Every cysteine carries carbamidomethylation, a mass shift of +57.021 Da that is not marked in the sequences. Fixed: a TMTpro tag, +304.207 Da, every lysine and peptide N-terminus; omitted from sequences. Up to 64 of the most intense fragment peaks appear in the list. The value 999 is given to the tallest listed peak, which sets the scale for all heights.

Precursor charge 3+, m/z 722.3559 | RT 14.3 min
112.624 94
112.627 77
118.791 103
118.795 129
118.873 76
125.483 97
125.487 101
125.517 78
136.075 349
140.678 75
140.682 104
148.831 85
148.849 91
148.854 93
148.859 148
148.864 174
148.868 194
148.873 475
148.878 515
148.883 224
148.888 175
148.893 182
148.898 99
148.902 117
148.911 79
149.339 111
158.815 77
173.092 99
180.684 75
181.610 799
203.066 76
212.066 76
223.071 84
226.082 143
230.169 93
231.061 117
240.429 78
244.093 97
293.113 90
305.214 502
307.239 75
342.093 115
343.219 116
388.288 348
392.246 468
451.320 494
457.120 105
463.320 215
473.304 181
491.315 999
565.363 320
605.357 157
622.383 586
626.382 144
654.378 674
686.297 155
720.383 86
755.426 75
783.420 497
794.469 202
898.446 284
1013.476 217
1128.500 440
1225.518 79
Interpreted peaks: 451.320 is y1 +K; 565.363 is y2 +N; 622.383 is y3 +G; 794.469 is y5 +AT; 392.246 is b1 +S; 491.315 is b2 +V; 654.378 is b3 +Y; 783.420 is b4 +E; 898.446 is b5 +D; 1013.476 is b6 +D; 1128.500 is b7 +D; 605.357 is y3-17; 473.304 is b2-18; 1225.518 is b8-17; 463.320 is a2; 626.382 is a3; 755.426 is a4; 173.092 is internal AT; 203.066 is internal DD-28; 226.082 is internal NE-18; 231.061 is internal DD; 244.093 is internal NE; 293.113 is internal YE; 136.075 is immonium Y; 305.214 is cleaved tag
Suggested sequence: SVYEDDDNEATGNK
Reliability: very strong
Close rivals: none
Theoretical neutral mass: 2164.0417 Da
Precursor error: +1.9 ppm
Backbone bonds with an ion: 11 of 13
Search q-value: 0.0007
Measured neutral mass: 2164.046 Da

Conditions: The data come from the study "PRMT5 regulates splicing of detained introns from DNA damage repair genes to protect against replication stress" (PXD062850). The sample derives from Homo sapiens. The digestion used trypsin. Fragmentation by HCD; spectra measured on Orbitrap Eclipse.